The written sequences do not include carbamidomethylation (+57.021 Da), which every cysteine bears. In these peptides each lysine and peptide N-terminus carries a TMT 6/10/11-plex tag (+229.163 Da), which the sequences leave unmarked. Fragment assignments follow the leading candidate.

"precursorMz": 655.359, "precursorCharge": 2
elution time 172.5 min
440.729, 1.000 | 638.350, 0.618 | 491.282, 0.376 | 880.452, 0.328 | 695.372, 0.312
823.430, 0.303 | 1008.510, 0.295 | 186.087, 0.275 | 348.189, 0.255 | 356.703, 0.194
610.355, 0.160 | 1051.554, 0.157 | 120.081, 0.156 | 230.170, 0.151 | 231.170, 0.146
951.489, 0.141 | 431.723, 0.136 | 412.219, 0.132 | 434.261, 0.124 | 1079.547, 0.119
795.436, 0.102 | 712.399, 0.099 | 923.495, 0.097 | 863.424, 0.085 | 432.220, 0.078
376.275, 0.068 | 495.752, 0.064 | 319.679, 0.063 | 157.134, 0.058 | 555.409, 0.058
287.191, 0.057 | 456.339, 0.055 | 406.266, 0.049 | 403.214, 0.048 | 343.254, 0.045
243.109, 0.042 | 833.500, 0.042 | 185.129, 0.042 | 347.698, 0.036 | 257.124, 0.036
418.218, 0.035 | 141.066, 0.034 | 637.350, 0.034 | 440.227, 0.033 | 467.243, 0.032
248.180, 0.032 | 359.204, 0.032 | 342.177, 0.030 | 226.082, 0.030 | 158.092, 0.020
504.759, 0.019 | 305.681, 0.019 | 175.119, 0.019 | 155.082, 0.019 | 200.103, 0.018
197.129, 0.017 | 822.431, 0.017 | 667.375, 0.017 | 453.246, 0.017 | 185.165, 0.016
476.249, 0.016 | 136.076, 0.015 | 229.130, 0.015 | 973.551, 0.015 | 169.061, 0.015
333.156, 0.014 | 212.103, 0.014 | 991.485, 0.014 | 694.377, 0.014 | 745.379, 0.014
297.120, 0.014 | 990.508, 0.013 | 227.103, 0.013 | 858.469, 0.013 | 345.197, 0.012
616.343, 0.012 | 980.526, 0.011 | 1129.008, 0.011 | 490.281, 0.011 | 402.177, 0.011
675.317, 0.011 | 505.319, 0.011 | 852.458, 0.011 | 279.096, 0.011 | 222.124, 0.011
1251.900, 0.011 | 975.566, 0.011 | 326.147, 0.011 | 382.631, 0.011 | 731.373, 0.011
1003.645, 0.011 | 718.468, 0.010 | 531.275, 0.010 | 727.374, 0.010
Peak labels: {"638.350": "b4", "491.282": "b3", "880.452": "b7", "695.372": "b5", "823.430": "b6", "1008.510": "b9", "186.087": "int. GQ", "610.355": "a4", "1051.554": "a10", "120.081": "immonium F", "230.170": "cleaved tag", "231.170": "y2", "951.489": "b8", "434.261": "b2", "1079.547": "b10", "795.436": "a6", "923.495": "a8", "863.424": "b7-NH3", "157.134": "int. AL-CO", "287.191": "b1", "406.266": "a2", "243.109": "int. GQG", "185.129": "int. AL", "257.124": "int. QGA", "158.092": "int. GQ-CO", "200.103": "int. AGA", "667.375": "a5", "333.156": "int. FGQ", "991.485": "b9-NH3", "990.508": "b9-H2O", "852.458": "a7"}
Peptide call: GFGFGQGAGALV (99%)
Modifications: only the fixed ones
Formula: C58[13C]4H93N14[15N]O16
Calculated monoisotopic mass: 1308.7029 Da
Intensity explained: 58%
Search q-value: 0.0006
Protein match: Cysteine and glycine-rich protein 1 (CSRP1, P21291)
Location: 179-190
Taxon: Homo sapiens
Precursor neutral mass: 1308.703 Da

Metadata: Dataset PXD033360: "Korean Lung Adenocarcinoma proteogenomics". The sample comes from Homo sapiens. The sample: material: lung tissue; clinical group: never-smoker lung adenocarcinoma without EGFR or ALK alteration; extract: tryptic peptides, high-pH reversed-phase fraction, global proteome; fraction: 14. The protease here was trypsin. For these measurements the instrument was Q Exactive and fragmentation was done by HCD.